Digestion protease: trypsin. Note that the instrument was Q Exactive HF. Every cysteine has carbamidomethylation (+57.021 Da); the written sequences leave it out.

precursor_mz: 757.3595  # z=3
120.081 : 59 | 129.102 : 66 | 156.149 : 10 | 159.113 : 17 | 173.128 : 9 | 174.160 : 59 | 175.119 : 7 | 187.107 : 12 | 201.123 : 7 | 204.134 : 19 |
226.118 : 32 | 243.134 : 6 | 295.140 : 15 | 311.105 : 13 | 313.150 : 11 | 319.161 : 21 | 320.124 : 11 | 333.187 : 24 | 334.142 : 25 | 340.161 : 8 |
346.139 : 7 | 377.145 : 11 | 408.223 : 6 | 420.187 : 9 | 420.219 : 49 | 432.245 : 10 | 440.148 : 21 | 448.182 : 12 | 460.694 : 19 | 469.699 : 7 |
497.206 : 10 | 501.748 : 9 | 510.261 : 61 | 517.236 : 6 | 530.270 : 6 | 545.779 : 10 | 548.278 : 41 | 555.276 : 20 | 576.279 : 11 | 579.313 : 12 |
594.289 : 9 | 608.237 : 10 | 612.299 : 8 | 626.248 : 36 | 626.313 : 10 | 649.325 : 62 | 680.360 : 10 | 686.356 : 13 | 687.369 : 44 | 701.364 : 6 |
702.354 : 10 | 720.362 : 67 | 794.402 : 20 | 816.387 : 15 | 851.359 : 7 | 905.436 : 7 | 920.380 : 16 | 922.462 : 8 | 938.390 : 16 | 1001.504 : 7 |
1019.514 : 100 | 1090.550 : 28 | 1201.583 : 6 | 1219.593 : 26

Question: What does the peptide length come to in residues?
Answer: 20 residues long.

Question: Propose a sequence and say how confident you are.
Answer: SVM(ox)YEPQSIEAPQNTFIDGK
Confidence in the match: firm, 99%

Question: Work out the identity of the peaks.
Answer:
1019.51,y9
129.10,y1-H2O
510.26,y9++
120.08,imm(F)
626.25,b5
226.12,internal PQ
1090.55,y10
1219.59,y11
334.14,b3
440.15,internal M(ox)YE
319.16,y3
555.28,internal PQSIE
794.40,y7
204.13,y2
159.11,a2
920.38,b8-H2O
938.39,b8
295.14,internal PQS-H2O
311.11,internal M(ox)Y
187.11,b2
579.31,y5
313.15,internal PQS
626.31,internal PQSIEA
545.78,y10++
432.25,y4
497.21,b4
680.36,y6
608.24,b5-H2O
501.75,y9-NH3++
173.13,internal SI-CO
922.46,y8
340.16,internal PQN
1001.50,y9-H2O
851.36,b7
905.44,y8-NH3
201.12,internal SI
701.36,internal PQNTFI
1201.58,y11-H2O
243.13,internal IE

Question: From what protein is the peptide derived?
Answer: Chitin binding protein (Lp19_3099, A0A0G9FH93, Lactiplantibacillus plantarum), residues 62 to 81.

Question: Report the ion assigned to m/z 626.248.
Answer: You are looking at b5 at m/z 626.248, which corresponds to the first 5 residues (SVMYE), charge 1+.

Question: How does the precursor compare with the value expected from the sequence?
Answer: m/z calculated: 757.3597. Resulting error: -0.3 ppm.